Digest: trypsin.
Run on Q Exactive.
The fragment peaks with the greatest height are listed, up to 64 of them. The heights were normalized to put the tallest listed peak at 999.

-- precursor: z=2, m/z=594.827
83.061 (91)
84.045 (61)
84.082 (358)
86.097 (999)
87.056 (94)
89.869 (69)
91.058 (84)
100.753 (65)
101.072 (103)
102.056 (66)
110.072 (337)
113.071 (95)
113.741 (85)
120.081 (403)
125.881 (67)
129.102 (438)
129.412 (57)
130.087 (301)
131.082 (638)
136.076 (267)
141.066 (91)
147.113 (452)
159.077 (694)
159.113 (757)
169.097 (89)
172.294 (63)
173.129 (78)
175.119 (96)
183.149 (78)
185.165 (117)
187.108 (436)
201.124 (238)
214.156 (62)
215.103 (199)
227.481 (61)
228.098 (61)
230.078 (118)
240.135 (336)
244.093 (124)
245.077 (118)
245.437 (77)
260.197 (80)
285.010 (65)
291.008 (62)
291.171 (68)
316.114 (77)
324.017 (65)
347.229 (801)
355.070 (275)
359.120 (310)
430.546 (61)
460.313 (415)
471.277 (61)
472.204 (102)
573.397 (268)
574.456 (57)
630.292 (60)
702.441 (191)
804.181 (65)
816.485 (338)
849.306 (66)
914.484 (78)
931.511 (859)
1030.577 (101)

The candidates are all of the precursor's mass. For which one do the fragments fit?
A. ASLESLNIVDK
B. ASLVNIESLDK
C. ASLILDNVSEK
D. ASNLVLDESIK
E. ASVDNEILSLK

The answer is ASVDNEILSLK, option E. Matched ions (b and y): 3 for A, 3 for B, 3 for C, 5 for D and 10 for E.

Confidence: secure, 99%
Fragment ions:
ion	m/z
y1+ +K	147.11
y2+ +L	260.20
y3+ +S	347.23
y4+ +L	460.31
y5+ +I	573.40
y6+ +E	702.44
y7+ +N	816.49
y8+ +D	931.51
y9+ +V	1030.58
b2+ +AS	159.08
y1-H2O+	129.10
y1-NH3+	130.09
y8-NH3+	914.48
b2-H2O+	141.07
b3-H2O+	240.14
a2+	131.08
int. SV-CO	159.11
int. SV-H2O	169.10
int. LS-CO	173.13
int. SV	187.11
int. LS	201.12
int. VD	215.10
int. DN	230.08
int. NE	244.09
int. DNE	359.12
int. DNEI	472.20
imm E-H2O	84.05
imm K-NH3	84.08
imm L/I	86.10
imm N	87.06
imm E	102.06